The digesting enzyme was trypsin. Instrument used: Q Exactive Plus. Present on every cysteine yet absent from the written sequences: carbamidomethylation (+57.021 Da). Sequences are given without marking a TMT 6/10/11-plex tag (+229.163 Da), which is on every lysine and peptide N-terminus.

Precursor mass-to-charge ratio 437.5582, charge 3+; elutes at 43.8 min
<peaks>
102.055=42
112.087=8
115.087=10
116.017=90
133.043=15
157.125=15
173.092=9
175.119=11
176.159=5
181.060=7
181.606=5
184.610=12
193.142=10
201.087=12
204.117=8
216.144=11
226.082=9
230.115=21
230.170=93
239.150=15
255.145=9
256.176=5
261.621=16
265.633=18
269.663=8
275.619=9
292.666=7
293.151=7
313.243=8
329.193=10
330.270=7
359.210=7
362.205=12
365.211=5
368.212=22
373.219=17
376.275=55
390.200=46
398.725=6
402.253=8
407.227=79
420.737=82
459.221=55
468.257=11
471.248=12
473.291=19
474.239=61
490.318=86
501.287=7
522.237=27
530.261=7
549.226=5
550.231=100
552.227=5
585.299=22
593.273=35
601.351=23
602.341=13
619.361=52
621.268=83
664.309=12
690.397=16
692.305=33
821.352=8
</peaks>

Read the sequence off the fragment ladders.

The 3+ precursor ion, m/z 437.5582, has neutral mass 1309.653 Da.

y ions read from the C-terminal end; the starting point is water plus a proton (19.018):
y1 376.275: +357.257 = K(+229.16)
y2 490.318: +114.043 = N
y3 619.361: +129.043 = E
y4 690.397: +71.036 = A
Interval from the last y ion to the full peptide (MH+): 620.26 = an unread stretch

b ions in order from the N-terminus, measured from a proton (1.007):
b1 390.200: +389.193 = C(+57.02) with the terminal +229.16
b2 550.231: +160.031 = C(+57.02)
b3 621.268: +71.037 = A
b4 692.305: +71.037 = A
b5 821.352: +129.047 = E
MH+ minus water minus the last b ion: 471.30 = a gap, perhaps K(+229.16) + N

This spectrum was matched to CCAAENK, which has a computed mass of 1309.652 Da.

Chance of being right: 99%
Labelled peaks: imm. E at 102.055; imm. C(cam) at 133.043; intact tag at 230.170; a1 at 362.205; y1 at 376.275; b1 at 390.200; y2-17 at 473.291; y2 at 490.318; a2 at 522.237; b2 at 550.231; a3 at 593.273; y3-18 at 601.351; y3 at 619.361; b3 at 621.268; a4 at 664.309; y4 at 690.397; b4 at 692.305; b5 at 821.352